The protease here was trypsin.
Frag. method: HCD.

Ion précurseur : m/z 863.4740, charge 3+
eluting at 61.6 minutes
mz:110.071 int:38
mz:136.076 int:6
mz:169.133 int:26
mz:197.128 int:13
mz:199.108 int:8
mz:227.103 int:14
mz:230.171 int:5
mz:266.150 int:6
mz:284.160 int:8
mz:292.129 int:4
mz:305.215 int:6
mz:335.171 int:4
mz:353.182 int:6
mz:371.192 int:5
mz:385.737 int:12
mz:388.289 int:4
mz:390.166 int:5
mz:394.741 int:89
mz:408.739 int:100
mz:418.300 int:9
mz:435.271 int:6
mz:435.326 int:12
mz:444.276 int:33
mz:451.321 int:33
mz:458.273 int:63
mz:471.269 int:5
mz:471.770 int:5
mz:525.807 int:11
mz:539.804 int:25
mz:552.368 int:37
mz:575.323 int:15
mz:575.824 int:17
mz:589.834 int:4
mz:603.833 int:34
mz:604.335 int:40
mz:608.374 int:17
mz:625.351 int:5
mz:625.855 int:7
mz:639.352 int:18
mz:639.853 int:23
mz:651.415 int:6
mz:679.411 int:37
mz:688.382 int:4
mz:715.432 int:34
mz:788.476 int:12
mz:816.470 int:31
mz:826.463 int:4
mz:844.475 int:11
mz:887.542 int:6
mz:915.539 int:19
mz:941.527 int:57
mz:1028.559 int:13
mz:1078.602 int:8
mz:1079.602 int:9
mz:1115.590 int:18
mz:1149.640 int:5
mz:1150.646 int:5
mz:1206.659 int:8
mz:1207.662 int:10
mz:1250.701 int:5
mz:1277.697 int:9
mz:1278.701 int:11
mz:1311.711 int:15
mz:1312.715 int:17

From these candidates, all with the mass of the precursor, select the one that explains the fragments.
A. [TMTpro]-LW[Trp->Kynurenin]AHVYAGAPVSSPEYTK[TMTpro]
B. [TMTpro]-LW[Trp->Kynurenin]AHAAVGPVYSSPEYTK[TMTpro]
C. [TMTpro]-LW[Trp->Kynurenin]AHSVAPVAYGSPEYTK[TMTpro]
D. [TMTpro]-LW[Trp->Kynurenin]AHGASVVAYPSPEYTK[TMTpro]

A fits best.

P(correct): 90%
Ion assignments: 110.071 -> Imm-H; 136.076 -> Imm-Y; 169.133 -> internal-PV-CO; 197.128 -> internal-PV; 199.108 -> internal-PE-CO; 227.103 -> internal-PE; 266.150 -> internal-PVS-H2O; 284.160 -> internal-PVS; 292.129 -> internal-YAG; 305.215 -> intact tag; 371.192 -> internal-PVSS; 390.166 -> internal-PEY; 408.739 -> b4 2+; 418.300 -> b1; 451.321 -> y1; 458.273 -> b5 2+; 471.269 -> y5 2+; 471.770 -> y5 2+ M+1; 539.804 -> b6 2+; 552.368 -> y2; 575.323 -> b7 2+; 575.824 -> b7 2+ M+1; 603.833 -> b8 2+; 604.335 -> b8 2+ M+1; 608.374 -> b2; 639.352 -> b9 2+; 639.853 -> b9 2+ M+1; 651.415 -> a3; 679.411 -> b3; 715.432 -> y3; 788.476 -> a4; 816.470 -> b4; 826.463 -> y4-H2O; 844.475 -> y4; 887.542 -> a5; 915.539 -> b5; 941.527 -> y5; 1028.559 -> y6; 1078.602 -> b6; 1079.602 -> b6 M+1; 1115.590 -> y7; 1149.640 -> b7; 1150.646 -> b7 M+1; 1206.659 -> b8; 1207.662 -> b8 M+1; 1277.697 -> b9; 1278.701 -> b9 M+1; 1311.711 -> y9; 1312.715 -> y9 M+1